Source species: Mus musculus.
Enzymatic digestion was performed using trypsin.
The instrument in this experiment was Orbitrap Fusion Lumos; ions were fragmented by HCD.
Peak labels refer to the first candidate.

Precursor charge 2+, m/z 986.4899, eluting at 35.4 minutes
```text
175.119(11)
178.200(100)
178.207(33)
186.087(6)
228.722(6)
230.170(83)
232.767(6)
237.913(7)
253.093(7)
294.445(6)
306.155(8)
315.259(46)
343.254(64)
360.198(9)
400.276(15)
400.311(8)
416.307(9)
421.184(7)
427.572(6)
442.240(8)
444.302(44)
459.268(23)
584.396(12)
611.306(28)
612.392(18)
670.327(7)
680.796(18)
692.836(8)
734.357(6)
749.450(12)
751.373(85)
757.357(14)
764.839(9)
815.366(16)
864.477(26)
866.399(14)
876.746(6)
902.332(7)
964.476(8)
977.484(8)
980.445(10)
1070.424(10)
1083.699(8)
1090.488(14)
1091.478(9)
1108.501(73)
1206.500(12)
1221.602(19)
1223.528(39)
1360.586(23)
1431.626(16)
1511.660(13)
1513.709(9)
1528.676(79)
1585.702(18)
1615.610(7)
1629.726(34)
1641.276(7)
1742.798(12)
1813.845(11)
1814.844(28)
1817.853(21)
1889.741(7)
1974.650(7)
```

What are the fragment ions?
175.119: y1 +R
360.198: y3 +GQ
459.268: y4 +V
751.373: y6 +YE
866.399: y7 +D
980.445: y8 +N
1108.501: y9 +Q
1223.528: y10 +D
1360.586: y11 +H
680.796: y11²⁺
1431.626: y12 +A
1528.676: y13 +P
764.839: y13²⁺
1629.726: y14 +T
815.366: y14²⁺
343.254: b1 +(tmt)-I
444.302: b2 +T
612.392: b4 +PA
749.450: b5 +H
864.477: b6 +D
1221.602: b9 +QND
611.306: b9²⁺
692.836: b10²⁺ +Y
1513.709: b11 +E
757.357: b11²⁺
442.240: y4-NH3
1090.488: y9-H2O
1091.478: y9-NH3
1206.500: y10-NH3
1511.660: y13-NH3
315.259: a1
416.307: a2
584.396: a4
977.484: precursor-H2O²⁺
186.087: GQ internal
253.093: HD internal
306.155: PAH internal
421.184: PAHD internal
230.170: intact tag

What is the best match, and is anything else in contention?
1. (tmt)-ITPAHDQNDYEVGQR: 0.99

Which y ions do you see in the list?
y1, y3, y4, y6, y7, y8, y9, y10, y11, y12, y13 and y14.

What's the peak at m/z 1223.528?
At m/z 1223.528 the ion is y10, which denotes the last 10 residues (DQNDYEVGQR), charge 1+.

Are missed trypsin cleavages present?
No site was missed.